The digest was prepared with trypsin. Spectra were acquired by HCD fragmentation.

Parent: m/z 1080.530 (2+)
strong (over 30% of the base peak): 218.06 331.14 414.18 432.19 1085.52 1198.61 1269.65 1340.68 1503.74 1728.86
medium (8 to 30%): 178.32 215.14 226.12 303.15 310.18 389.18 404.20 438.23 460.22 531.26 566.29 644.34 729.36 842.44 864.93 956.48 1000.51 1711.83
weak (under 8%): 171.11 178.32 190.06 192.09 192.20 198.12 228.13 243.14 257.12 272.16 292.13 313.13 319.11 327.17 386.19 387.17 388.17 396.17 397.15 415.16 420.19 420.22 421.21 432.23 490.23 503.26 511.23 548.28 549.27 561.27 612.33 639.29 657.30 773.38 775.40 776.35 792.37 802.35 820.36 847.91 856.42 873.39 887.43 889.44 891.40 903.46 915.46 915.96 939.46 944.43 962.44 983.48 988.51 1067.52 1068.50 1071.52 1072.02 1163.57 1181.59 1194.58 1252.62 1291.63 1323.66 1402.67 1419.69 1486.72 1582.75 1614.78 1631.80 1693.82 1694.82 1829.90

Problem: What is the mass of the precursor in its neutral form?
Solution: Using (m/z − 1.00728) × 2, the mass is 2159.045 Da.

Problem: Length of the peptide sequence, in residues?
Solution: Residue count: 18.

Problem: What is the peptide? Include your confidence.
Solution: C(+57.02)GLTPQYAALENLYQQYK
Posterior probability: 0.99

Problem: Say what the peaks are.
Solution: {"y2 +YK": 310.18, "y3 +Q": 438.23, "y4 +Q": 566.29, "y5 +Y": 729.36, "y6 +L": 842.44, "y7 +N": 956.48, "y8 +E": 1085.52, "y9 +L": 1198.61, "y10 +A": 1269.65, "y11 +A": 1340.68, "y12 +Y": 1503.74, "y13 +Q": 1631.80, "y14 +P": 1728.86, "y14++": 864.93, "y15 +T": 1829.90, "y15++": 915.46, "y17++ +GL": 1000.51, "b2 +C(+57.02)G": 218.06, "b3 +L": 331.14, "b4 +T": 432.19, "b6 +PQ": 657.30, "b7 +Y": 820.36, "b8 +A": 891.40, "b9 +A": 962.44, "y3-H2O": 420.22, "y3-NH3": 421.21, "y4-H2O": 548.28, "y4-NH3": 549.27, "y7-NH3": 939.46, "y8-H2O": 1067.52, "y8-NH3": 1068.50, "y9-NH3": 1181.59, "y10-NH3": 1252.62, "y11-NH3": 1323.66, "y12-NH3": 1486.72, "y13-NH3": 1614.78, "y14-NH3": 1711.83, "y14-NH3++": 856.42, "b3-H2O": 313.13, "b4-H2O": 414.18, "b5-H2O": 511.23, "b6-H2O": 639.29, "b7-H2O": 802.35, "b8-H2O": 873.39, "b9-H2O": 944.43, "a2": 190.06, "a3": 303.15, "a4": 404.20, "a7": 792.37, "p-H2O++": 1071.52, "p-NH3++": 1072.02, "internal GL": 171.11, "internal PQ-CO": 198.12, "internal LT": 215.14, "internal PQ": 226.12, "internal NL": 228.13, "internal QQ": 257.12, "internal GLT": 272.16, "internal QY": 292.13, "internal TPQ": 327.17, "internal PQY": 389.18, "internal YQQ": 420.19, "internal PQYA": 460.22, "internal TPQY": 490.23, "internal PQYAA": 531.26, "internal PQYAAL": 644.34, "y15++ iso1": 915.96}

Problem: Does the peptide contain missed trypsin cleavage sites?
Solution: None.

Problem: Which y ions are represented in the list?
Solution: y2, y3, y4, y5, y6, y7, y8, y9, y10, y11, y12, y13, y14, y15 and y17.